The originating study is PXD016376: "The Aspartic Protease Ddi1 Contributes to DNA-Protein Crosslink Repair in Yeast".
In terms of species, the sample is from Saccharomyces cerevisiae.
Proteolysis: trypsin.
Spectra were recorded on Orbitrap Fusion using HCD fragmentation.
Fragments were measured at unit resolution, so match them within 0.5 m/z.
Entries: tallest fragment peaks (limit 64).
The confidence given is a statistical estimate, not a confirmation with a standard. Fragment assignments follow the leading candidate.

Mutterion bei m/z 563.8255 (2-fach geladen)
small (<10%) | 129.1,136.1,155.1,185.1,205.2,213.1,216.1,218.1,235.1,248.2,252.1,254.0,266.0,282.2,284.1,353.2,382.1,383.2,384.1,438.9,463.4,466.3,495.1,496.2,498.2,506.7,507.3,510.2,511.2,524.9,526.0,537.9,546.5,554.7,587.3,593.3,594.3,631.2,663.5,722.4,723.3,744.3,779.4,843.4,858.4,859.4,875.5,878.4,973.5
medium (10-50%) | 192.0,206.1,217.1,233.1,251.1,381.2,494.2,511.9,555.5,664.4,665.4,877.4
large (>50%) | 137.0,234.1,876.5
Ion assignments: 155.1 (y1 +K[+8.0142]) | 284.1 (y2 +E) | 383.2 (y3 +V) | 496.2 (y4 +I) | 664.4 (y6 +PA) | 779.4 (y7 +D) | 876.5 (y8 +P) | 438.9 (y8²⁺) | 506.7 (y9²⁺ +K[+8.0142]) | 251.1 (b2 +NK[+8.0142]) | 631.2 (b6) | 744.3 (b7 +I) | 843.4 (b8 +V) | 137.0 (y1-H2O) | 266.0 (y2-H2O) | 381.2 (y7-H2O²⁺) | 858.4 (y8-H2O) | 233.1 (b2-H2O) | 234.1 (b2-NH3) | 384.1 (y3+i) | 665.4 (y6+i) | 877.4 (y8+i)
Peptide candidates:
  NK[+8.0142]PDPAIVEK[+8.0142] (high, 99%)
PTMs: a heavy SILAC label on K2 and a heavy SILAC label on K10; Molecular formula: C37[13C]12H83N9[15N]4O16; Monoisotopic mass: 1125.6365 Da; Backbone bonds with an ion: 8 of 9; Species: Saccharomyces cerevisiae; Measured neutral mass: 1125.636 Da